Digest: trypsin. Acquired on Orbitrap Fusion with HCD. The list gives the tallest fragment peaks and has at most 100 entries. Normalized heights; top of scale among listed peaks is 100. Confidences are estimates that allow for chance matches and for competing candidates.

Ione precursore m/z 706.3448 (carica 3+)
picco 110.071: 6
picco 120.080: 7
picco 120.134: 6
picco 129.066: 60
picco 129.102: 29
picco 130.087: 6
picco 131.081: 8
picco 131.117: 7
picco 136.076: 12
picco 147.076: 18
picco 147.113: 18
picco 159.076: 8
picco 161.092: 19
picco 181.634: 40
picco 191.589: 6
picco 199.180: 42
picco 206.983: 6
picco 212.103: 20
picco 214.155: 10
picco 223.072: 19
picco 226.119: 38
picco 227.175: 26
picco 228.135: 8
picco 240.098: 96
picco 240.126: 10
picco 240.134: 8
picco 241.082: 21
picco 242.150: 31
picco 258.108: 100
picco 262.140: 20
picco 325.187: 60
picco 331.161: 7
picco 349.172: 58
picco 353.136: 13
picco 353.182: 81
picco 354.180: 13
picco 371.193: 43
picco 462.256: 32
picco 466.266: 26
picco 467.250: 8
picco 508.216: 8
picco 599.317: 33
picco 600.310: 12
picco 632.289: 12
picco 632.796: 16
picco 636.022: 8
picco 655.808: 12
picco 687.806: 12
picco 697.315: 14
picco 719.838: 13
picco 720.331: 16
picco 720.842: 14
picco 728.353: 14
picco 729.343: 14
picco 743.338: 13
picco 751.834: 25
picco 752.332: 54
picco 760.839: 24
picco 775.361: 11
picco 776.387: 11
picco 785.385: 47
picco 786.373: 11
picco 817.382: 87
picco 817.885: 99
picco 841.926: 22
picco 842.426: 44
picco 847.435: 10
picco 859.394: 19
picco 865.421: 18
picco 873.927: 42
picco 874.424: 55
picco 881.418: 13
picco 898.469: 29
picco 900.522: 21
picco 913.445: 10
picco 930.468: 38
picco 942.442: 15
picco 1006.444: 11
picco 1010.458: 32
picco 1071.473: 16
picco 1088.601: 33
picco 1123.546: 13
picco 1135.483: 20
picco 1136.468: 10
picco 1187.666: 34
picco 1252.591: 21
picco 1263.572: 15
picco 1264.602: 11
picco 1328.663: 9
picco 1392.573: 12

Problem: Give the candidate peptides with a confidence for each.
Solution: EQIILQEKEM[Oxidation]MEHLSDK (90%); alternatively EQIILQEKEMM[Oxidation]EHLSDK (5%)

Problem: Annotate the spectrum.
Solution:
y(1) +K: 147.113
y(2) +D: 262.140
y(3) +S: 349.172
y(4) +L: 462.256
y(5) +H: 599.317
y(6) +E: 728.353
y(7) +M: 859.394
y(9) +EM[Oxidation]: 1135.483
y(10) +K: 1263.572
y(10)^2+: 632.289
y(12)^2+ +QE: 760.839
y(13)^2+ +L: 817.382
y(14)^2+ +I: 873.927
y(15)^2+ +I: 930.468
b(2) +EQ: 258.108
b(3) +I: 371.193
y(1)-H2O: 129.102
y(1)-NH3: 130.087
y(3)-H2O: 331.161
y(8)-CH4SO: 942.442
y(9)-CH4SO: 1071.473
y(11)-H2O^2+: 687.806
y(12)-H2O^2+: 751.834
y(12)-NH3^2+: 752.332
y(13)-CH4SO^2+: 785.385
y(14)-CH4SO^2+: 841.926
y(15)-CH4SO^2+: 898.469
b(2)-H2O: 240.098
b(2)-NH3: 241.082
b(3)-H2O: 353.182
b(4)-H2O: 466.266
b(4)-NH3: 467.250
internal II-CO: 199.180
internal QI-CO: 214.155
internal II: 227.175
internal QI: 242.150
Imm-H: 110.071
y(10)^2+ isotope: 632.796
y(13)^2+ isotope: 817.885
y(14)-CH4SO^2+ isotope: 842.426
y(14)^2+ isotope: 874.424

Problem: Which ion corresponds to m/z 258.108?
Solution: It is b(2) at m/z 258.108: the first 2 residues (EQ), charge 1+.

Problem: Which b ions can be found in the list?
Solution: b2 and b3.